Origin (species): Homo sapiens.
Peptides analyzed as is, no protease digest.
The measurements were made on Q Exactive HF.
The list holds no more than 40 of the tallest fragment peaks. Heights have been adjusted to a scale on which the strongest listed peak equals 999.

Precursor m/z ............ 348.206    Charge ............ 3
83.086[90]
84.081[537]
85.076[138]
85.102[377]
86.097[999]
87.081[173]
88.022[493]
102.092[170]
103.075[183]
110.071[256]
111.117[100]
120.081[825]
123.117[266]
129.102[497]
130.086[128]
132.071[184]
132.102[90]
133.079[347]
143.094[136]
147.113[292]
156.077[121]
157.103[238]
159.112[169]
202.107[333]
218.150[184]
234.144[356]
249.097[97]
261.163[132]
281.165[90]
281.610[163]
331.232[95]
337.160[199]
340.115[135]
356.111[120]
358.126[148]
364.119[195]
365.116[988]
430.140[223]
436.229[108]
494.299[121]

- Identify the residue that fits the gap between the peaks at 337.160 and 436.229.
  Observed 99.069, residue mass 99.068, matched to valine (V).

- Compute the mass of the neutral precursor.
  From (m/z − 1.00728) × 3 we get 1041.596 Da.

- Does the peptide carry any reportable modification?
  Modifications to report: none.

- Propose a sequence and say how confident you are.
  AQHVLFLSK
Estimated confidence: 99%

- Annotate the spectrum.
    84.081 immonium K-NH3
  86.097 immonium L/I
  110.071 immonium H
  120.081 immonium F
  129.102 y1-H2O
  130.086 y1-NH3
  147.113 y1
  234.144 y2
  337.160 b3
  436.229 b4
  494.299 y4

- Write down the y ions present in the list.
  y1, y2 and y4.

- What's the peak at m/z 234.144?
  That's y2 at m/z 234.144, in other words the last 2 residues (SK), charge 1+.